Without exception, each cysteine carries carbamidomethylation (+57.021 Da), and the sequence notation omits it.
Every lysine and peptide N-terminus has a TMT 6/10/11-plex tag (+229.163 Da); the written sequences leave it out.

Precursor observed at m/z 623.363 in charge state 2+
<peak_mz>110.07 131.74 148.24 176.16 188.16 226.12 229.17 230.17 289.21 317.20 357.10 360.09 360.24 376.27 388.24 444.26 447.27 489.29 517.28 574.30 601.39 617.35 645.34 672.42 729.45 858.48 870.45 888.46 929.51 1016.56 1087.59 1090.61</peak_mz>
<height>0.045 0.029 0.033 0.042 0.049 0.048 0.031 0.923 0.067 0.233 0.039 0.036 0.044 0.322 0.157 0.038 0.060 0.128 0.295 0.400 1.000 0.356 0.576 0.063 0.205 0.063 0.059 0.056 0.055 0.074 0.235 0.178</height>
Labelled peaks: 226.12: int. PQ | 230.17: tag ion | 289.21: a1 | 317.20: b1 | 360.24: a2 | 376.27: y1 | 388.24: b2 | 489.29: a3 | 517.28: b3 | 574.30: b4 | 601.39: y3 | 617.35: a5 | 645.34: b5 | 672.42: y4 | 729.45: y5 | 858.48: y6 | 870.45: b7
Peptide matches:
#1 SAEGAPQK (0.99)
Formula: C48[13C]8H94N12[15N]2O17
Matched intensity: 83%
Bond coverage: 6 of 7
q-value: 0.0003
Species: Homo sapiens
Residues whose order the peaks leave open: P6-Q7

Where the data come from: The biological material was derived from Homo sapiens. Recorded for this sample: material: lysate mix of HEK293, K-562, HepG2 cells and placenta; method: kinobeads pull-down, TMT labelled. The protease used was trypsin.